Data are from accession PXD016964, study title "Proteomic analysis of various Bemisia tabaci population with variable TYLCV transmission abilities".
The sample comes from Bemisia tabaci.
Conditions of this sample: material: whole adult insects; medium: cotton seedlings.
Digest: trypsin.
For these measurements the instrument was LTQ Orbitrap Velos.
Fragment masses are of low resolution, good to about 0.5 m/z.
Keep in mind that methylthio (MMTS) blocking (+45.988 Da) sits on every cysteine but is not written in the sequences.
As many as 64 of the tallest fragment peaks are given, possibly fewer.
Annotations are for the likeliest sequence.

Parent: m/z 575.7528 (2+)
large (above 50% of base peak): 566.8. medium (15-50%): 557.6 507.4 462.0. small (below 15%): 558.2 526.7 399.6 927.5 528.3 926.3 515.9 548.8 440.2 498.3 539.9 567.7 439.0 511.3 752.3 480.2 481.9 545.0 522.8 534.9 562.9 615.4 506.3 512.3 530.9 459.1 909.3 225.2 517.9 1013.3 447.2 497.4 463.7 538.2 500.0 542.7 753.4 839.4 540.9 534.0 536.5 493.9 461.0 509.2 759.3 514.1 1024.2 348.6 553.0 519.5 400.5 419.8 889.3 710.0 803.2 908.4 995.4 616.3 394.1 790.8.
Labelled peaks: 528.3 -> y4; 615.4 -> y5; 839.4 -> y7; 926.3 -> y8; 507.4 -> y9++; 225.2 -> b2; 536.5 -> b5; 889.3 -> b8; 511.3 -> y4-NH3; 908.4 -> y8-H2O; 995.4 -> y9-H2O; 566.8 -> prec-H2O++; 616.3 -> y5 iso1
Leading candidate: HSSSHSEHSR (99%)
PTMs: none | Mass error: -0.1 ppm | Bonds covered: 6 of 9 | Order not shown by the fragments: S4-H5, E7-H8, S9-R10